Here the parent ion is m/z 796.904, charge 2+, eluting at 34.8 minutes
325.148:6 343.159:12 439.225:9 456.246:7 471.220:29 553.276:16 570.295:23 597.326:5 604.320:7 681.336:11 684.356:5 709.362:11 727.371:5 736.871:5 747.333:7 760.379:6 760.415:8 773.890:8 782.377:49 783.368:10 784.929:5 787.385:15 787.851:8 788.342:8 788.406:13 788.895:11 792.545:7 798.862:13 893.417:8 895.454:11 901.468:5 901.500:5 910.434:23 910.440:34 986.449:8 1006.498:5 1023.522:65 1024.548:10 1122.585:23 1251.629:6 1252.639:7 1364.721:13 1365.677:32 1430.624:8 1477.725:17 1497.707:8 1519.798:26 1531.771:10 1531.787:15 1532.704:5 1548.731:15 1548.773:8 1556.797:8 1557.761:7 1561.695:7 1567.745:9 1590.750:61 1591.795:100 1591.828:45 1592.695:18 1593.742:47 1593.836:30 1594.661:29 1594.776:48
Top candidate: NINEVLQTQNYTR (0.99)
PTMs: none
Calculated mass: 1591.7954 Da
Matched intensity: 33%
Bonds covered: 9 of 12
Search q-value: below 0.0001
Taxon: Chryseobacterium nematophagum
Residues the ladder does not order: N1-I2, Y11-R13
Ion assignments: {"y(3)": 439.23, "y(4)": 553.28, "y(5)": 681.34, "y(6)": 782.38, "y(7)": 910.44, "y(8)": 1023.52, "y(9)": 1122.59, "y(10)": 1251.63, "y(11)": 1365.68, "b(4)": 471.22, "b(5)": 570.30, "y(7)-NH3": 893.42, "y(8)-NH3": 1006.50, "b(3)-NH3": 325.15, "b(8)-NH3": 895.45, "precursor-NH3^2": 788.41, "internal NEV": 343.16, "internal INEV": 456.25, "y(10)+i": 1252.64}

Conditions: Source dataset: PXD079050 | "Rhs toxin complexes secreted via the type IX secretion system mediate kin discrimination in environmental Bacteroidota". Sample from Chryseobacterium nematophagum. Experimental condition: material: culture supernatant (secreted proteins); time: overnight culture; extract: TCA precipitation. Peptides were produced with trypsin as the protease. Which instrument? timsTOF HT.